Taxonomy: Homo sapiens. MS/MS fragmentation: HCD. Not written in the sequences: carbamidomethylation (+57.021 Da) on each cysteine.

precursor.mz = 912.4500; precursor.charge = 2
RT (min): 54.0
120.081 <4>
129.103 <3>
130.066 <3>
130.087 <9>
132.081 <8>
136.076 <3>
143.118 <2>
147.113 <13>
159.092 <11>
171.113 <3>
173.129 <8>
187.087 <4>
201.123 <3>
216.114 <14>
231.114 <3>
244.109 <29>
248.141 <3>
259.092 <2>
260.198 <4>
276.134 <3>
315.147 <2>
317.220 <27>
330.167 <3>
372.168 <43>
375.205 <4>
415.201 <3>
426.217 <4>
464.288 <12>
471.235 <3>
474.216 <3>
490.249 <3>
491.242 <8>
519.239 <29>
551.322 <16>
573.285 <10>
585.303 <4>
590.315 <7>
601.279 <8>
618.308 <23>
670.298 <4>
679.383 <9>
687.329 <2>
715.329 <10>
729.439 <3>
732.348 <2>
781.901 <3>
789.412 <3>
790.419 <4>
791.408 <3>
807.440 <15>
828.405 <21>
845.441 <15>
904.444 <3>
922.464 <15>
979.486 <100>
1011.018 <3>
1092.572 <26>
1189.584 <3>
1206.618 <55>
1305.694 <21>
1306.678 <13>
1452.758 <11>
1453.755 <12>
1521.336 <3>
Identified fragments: 147.113 -> y1 +K | 260.198 -> y2 +I | 317.220 -> y3 +G | 464.288 -> y4 +F | 551.322 -> y5 +S | 679.383 -> y6 +Q | 807.440 -> y7 +Q | 922.464 -> y8 +D | 979.486 -> y9 +G | 490.249 -> y9++ | 1092.572 -> y10 +L | 1206.618 -> y11 +N | 1305.694 -> y12 +V | 1452.758 -> y13 +F | 244.109 -> b2 +GW | 372.168 -> b3 +Q | 519.239 -> b4 +F | 618.308 -> b5 +V | 732.348 -> b6 +N | 845.441 -> b7 +L | 129.103 -> y1-H2O | 130.087 -> y1-NH3 | 790.419 -> y7-NH3 | 1189.584 -> y11-NH3 | 781.901 -> y14-H2O++ | 601.279 -> b5-NH3 | 715.329 -> b6-NH3 | 828.405 -> b7-NH3 | 216.114 -> a2 | 491.242 -> a4 | 590.315 -> a5 | 143.118 -> LG-CO internal | 171.113 -> LG internal | 248.141 -> QF-CO internal | 276.134 -> QF internal | 315.147 -> WQ internal | 375.205 -> QFV internal | 120.081 -> immonium F | 159.092 -> immonium W | 1453.755 -> y13 M+1
Top candidate: GWQFVNLGDQQSFGIK, probability 90%
Explained intensity: 86% | Protein match: Ran-binding protein 6 (RANBP6, O60518) | Taxon: Homo sapiens